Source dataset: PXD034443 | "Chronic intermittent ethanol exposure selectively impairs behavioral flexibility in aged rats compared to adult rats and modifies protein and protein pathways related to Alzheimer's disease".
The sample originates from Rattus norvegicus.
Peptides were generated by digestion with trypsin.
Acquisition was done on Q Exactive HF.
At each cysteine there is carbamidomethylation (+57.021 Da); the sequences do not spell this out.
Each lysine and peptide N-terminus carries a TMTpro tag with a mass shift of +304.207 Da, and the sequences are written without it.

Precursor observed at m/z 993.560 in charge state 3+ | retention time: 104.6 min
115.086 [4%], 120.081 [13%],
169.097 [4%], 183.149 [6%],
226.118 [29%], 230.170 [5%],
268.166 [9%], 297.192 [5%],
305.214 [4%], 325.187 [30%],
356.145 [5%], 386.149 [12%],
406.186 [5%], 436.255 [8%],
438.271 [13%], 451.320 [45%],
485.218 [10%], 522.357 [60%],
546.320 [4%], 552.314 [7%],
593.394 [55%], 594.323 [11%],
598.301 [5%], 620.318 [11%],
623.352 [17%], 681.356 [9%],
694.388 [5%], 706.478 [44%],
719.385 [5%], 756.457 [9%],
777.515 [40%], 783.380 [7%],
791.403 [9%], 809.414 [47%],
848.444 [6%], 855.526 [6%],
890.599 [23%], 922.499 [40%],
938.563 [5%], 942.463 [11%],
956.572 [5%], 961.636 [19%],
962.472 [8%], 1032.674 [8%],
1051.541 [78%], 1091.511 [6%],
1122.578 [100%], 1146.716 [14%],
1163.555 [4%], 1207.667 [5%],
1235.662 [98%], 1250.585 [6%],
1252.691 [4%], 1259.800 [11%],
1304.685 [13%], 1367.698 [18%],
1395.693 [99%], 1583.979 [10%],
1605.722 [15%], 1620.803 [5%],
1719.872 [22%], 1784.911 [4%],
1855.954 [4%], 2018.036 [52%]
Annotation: 1122.578: b8; 1395.693: b10; 1235.662: b9; 1051.541: b7; 522.357: y2; 593.394: y3; 2018.036: b16; 809.414: b5; 451.320: y1; 706.478: y4; 777.515: y5; 922.499: b6; 325.187: internal-PQV; 226.118: internal-PQ; 890.599: y6; 1719.872: b13; 961.636: y7; 1367.698: a10; 623.352: internal-PQVINA; 1146.716: y9; 438.271: internal-PQVI; 386.149: internal-CPQ; 594.323: b3; 1259.800: y10; 1583.979: y13; 485.218: internal-CPQV; 791.403: b5-H2O; 681.356: b4; 436.255: b1; 1032.674: y8; 552.314: internal-PQVIN; 1620.803: b12; 1207.667: a9; 305.214: cleaved tag
Best candidate: MSASQLEALCPQVINAALALAAK [secure, 99%]
Chemical formula: C118[13C]14H226N30[15N]4O38S2 | Share of listed intensity explained: 84% | Backbone bonds with an ion: 20 of 22 | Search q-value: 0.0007 | Protein's organism: Rattus norvegicus | Measured neutral mass: 2977.658 Da